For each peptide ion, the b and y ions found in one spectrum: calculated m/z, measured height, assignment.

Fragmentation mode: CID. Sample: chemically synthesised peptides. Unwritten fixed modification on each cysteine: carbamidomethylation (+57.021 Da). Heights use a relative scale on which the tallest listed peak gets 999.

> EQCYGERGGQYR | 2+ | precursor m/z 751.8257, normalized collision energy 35
(258.108;12) b2,
(338.182;35) y2,
(368.696;111) y6++,
(418.139;24) b3,
(433.217;5) y7++,
(461.728;27) y8++,
(462.187;27) b7++,
(466.241;26) y3,
(490.698;1) b8++,
(519.209;13) b9++,
(523.262;46) y4,
(543.260;62) y9++,
(580.284;307) y5,
(581.202;60) b4,
(583.238;6) b10++,
(623.275;91) y10++,
(638.224;15) b5,
(664.770;6) b11++,
(687.304;999) y11++,
(736.385;108) y6,
(767.266;16) b6,
(865.427;3) y7,
(922.449;12) y8,
(923.368;105) b7,
(980.389;24) b8,
(1037.411;27) b9,
(1085.512;10) y9,
(1165.469;52) b10,
(1245.543;4) y10,
(1328.532;124) b11,
(1373.602;1) y11

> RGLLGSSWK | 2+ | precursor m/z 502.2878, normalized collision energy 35
(147.113;70) y1,
(214.130;7) b2,
(249.163;4) b5++,
(254.132;3) y4++,
(327.214;33) b3,
(333.192;185) y2,
(336.195;3) b7++,
(339.184;3) y6++,
(395.727;40) y7++,
(420.224;122) y3,
(424.237;9) y8++,
(429.235;10) b8++,
(440.298;115) b4,
(497.319;59) b5,
(507.256;7) y4,
(564.278;93) y5,
(584.352;194) b6,
(671.383;793) b7,
(677.362;38) y6,
(790.446;49) y7,
(847.467;79) y8,
(857.463;999) b8

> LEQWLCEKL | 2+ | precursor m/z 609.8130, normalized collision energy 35
(243.134;358) b2,
(260.197;203) y2,
(275.139;2) y4++,
(331.681;8) y5++,
(371.193;455) b3,
(389.239;141) y3,
(424.720;3) y6++,
(488.750;631) y7++,
(544.266;341) b8++,
(549.270;833) y4,
(553.271;121) y8++,
(557.272;416) b4,
(662.354;544) y5,
(670.356;956) b5,
(830.387;252) b6,
(848.433;969) y6,
(959.429;679) b7,
(976.492;999) y7,
(1087.524;125) b8,
(1105.535;86) y8

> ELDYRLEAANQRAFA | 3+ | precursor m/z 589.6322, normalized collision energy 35
(237.123;394) y2,
(243.134;109) b2,
(296.664;35) y5++,
(308.160;71) y3,
(339.166;45) b5++,
(353.685;290) y6++,
(358.161;51) b3,
(389.204;317) y7++,
(460.230;101) b7++,
(464.262;362) y4,
(489.244;128) y9++,
(495.748;196) b8++,
(521.224;124) b4,
(531.267;635) b9++,
(545.786;999) y10++,
(592.320;23) y5,
(623.836;103) y11++,
(652.318;100) b11++,
(677.325;81) b5,
(705.368;127) y12++,
(706.363;845) y6,
(730.368;62) b12++,
(762.881;899) y13++,
(765.887;630) b13++,
(777.400;249) y7,
(790.409;58) b6,
(819.423;62) y14++,
(839.421;343) b14++,
(848.437;319) y8,
(919.452;51) b7,
(977.480;66) y9,
(990.489;95) b8,
(1061.526;25) b9,
(1090.564;11) y10,
(1175.569;2) b10,
(1637.839;2) y14

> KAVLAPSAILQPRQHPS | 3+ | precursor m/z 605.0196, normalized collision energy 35
(200.139;14) b2,
(203.103;112) y2,
(242.168;13) b5++,
(299.208;30) b3,
(334.211;1) b7++,
(340.162;7) y3,
(361.191;27) y6++,
(412.292;66) b4,
(425.220;10) y7++,
(426.271;8) b9++,
(468.220;14) y4,
(481.762;22) y8++,
(483.329;159) b5,
(538.304;69) y9++,
(546.842;13) b11++,
(580.382;21) b6,
(595.369;56) b12++,
(624.321;7) y5,
(665.865;400) y12++,
(667.414;20) b7,
(673.419;16) b13++,
(701.383;228) y13++,
(721.374;205) y6,
(737.449;54) b14++,
(738.451;56) b8,
(757.926;405) y14++,
(805.978;999) b15++,
(807.460;388) y15++,
(842.978;709) y16++,
(849.433;74) y7,
(851.535;70) b9,
(854.504;86) b16++,
(962.517;49) y8,
(964.619;30) b10,
(1075.601;15) y9,
(1092.678;14) b11,
(1146.638;6) y10,
(1189.730;1) b12,
(1233.670;2) y11,
(1330.723;21) y12,
(1345.831;2) b13,
(1401.760;1) y13,
(1473.890;1) b14

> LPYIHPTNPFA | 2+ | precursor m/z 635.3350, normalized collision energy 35
(211.144;32) b2,
(237.123;34) y2,
(334.176;454) y3,
(361.205;8) b6++,
(374.207;97) b3,
(392.193;291) y7++,
(448.219;65) y4,
(468.751;113) b8++,
(487.292;433) b4,
(517.277;508) b9++,
(530.267;19) y9++,
(578.793;921) y10++,
(590.811;999) b10++,
(624.350;719) b5,
(646.320;334) y6,
(783.378;80) y7,
(822.451;46) b7,
(896.462;103) y8,
(936.494;797) b8,
(1033.547;49) b9,
(1059.526;167) y9,
(1156.579;24) y10,
(1180.615;11) b10

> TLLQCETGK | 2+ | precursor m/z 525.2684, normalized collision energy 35
(204.134;35) y2,
(215.139;330) b2,
(305.182;48) y3,
(328.223;110) b3,
(361.661;7) y6++,
(418.203;445) y7++,
(434.225;36) y4,
(456.282;49) b4,
(474.745;44) y8++,
(594.255;248) y5,
(616.312;20) b5,
(722.314;444) y6,
(745.355;30) b6,
(835.398;999) y7,
(846.403;42) b7,
(903.424;14) b8,
(948.482;9) y8

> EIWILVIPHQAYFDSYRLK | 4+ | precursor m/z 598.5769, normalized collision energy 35
(222.803;2) y5+++,
(243.134;59) b2,
(260.197;13) y2,
(261.145;5) y6+++,
(290.184;1) y4++,
(310.168;8) y7+++,
(333.700;29) y5++,
(364.522;2) y8+++,
(391.214;4) y6++,
(416.298;6) y3,
(429.213;32) b3,
(430.887;3) y10+++,
(464.748;6) y7++,
(476.574;138) y11+++,
(508.925;535) y12+++,
(542.297;56) b4,
(546.280;1) y8++,
(551.326;2) b9++,
(645.828;9) y10++,
(655.381;999) b5,
(666.393;15) y5,
(714.357;21) y11++,
(732.406;6) b12++,
(754.450;36) b6,
(754.753;36) y18+++,
(762.883;339) y12++,
(781.420;4) y6,
(805.940;7) b13++,
(819.425;221) y13++,
(867.534;8) b7,
(868.960;118) y14++,
(925.502;130) y15++,
(928.489;6) y7,
(982.044;4) y16++,
(988.501;1) b16++,
(1066.552;1) b17++,
(1075.083;1) y17++,
(1091.552;1) y8

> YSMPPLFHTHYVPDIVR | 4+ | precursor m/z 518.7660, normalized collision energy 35
(175.119;16) y1,
(194.139;1) y3++,
(251.103;174) b2,
(274.187;95) y2,
(300.179;896) y5++,
(333.519;4) y8+++,
(349.713;23) y6++,
(367.201;4) y9+++,
(382.143;19) b3,
(387.271;135) y3,
(404.527;11) b10+++,
(431.245;17) y7++,
(458.882;181) b11+++,
(461.910;34) y11+++,
(479.196;15) b4,
(487.234;29) b8++,
(499.605;47) y12+++,
(499.775;47) y8++,
(502.298;173) y4,
(531.956;40) y13+++,
(537.758;9) b9++,
(550.298;23) y9++,
(562.598;35) b14+++,
(576.249;28) b5,
(599.351;999) y5,
(600.292;369) b15+++,
(606.287;111) b10++,
(618.828;33) y10++,
(633.315;10) b16+++,
(636.998;309) y16+++,
(687.819;354) b11++,
(689.333;119) b6,
(692.362;69) y11++,
(698.420;24) y6,
(737.353;713) b12++,
(748.904;7) y12++,
(785.879;5) b13++,
(797.430;195) y13++,
(836.401;11) b7,
(843.393;12) b14++,
(845.957;190) y14++,
(861.483;7) y7,
(899.935;1) b15++,
(911.477;1) y15++,
(949.469;1) b16++,
(973.460;2) b8,
(1236.648;1) y10

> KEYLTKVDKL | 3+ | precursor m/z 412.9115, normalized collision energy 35
(132.102;176) y1,
(211.108;3) b3++,
(237.650;178) y4++,
(258.145;31) b2,
(260.197;195) y2,
(267.650;5) b4++,
(301.697;125) y5++,
(318.174;8) b5++,
(352.221;108) y6++,
(375.224;378) y3,
(382.221;24) b6++,
(408.763;37) y7++,
(421.208;37) b3,
(431.755;42) b7++,
(474.292;593) y4,
(489.269;225) b8++,
(490.295;466) y8++,
(534.292;117) b4,
(553.316;606) b9++,
(554.816;999) y9++,
(602.387;126) y5,
(635.340;160) b5,
(703.435;51) y6,
(763.435;39) b6,
(816.519;18) y7,
(862.503;13) b7,
(977.530;67) b8,
(979.582;20) y8